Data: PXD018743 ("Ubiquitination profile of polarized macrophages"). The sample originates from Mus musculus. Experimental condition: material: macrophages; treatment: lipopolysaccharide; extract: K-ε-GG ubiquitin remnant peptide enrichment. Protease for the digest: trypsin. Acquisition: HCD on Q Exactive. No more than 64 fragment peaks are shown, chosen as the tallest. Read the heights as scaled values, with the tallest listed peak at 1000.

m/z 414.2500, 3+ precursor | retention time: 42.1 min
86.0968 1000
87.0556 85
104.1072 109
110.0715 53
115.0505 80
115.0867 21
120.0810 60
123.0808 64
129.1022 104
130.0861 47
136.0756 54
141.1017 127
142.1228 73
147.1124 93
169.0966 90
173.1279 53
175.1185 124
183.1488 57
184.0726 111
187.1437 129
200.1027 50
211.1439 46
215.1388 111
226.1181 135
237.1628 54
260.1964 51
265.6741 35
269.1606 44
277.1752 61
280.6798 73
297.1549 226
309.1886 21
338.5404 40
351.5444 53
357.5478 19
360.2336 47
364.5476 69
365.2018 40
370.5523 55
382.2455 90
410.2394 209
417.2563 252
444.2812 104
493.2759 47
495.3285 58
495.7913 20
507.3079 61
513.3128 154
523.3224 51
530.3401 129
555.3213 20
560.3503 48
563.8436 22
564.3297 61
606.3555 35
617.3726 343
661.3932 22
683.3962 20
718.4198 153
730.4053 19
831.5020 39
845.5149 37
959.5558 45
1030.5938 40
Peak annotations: 175.12 [y1] | 417.26 [y2] | 530.34 [y3] | 265.67 [y3(2+)] | 617.37 [y4] | 309.19 [y4(2+)] | 718.42 [y5] | 831.50 [y6] | 959.56 [y8] | 1030.59 [y9] | 564.33 [y10(2+)] | 211.14 [b2] | 410.24 [b5] | 523.32 [b6] | 513.31 [y3-17] | 555.32 [y10-18(2+)] | 606.36 [b7-18] | 183.15 [a2] | 382.25 [a5] | 495.33 [a6] | 141.10 [int. PA-28] | 169.10 [int. PA] | 187.14 [int. LT-28] | 200.10 [int. AGA] | 215.14 [int. LT] | 226.12 [int. PAG] | 297.15 [int. PAGA] | 86.10 [imm. L/I]
Peptide: LPAGALTSIK(+114.04)R [0.99]
Molecular formula: C54H97N17O16; Precursor mass error: -1.4 ppm; Cleavages seen: 9 of 10; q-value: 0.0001; Protein's organism: Mus musculus; Order taken from the database: G4-A5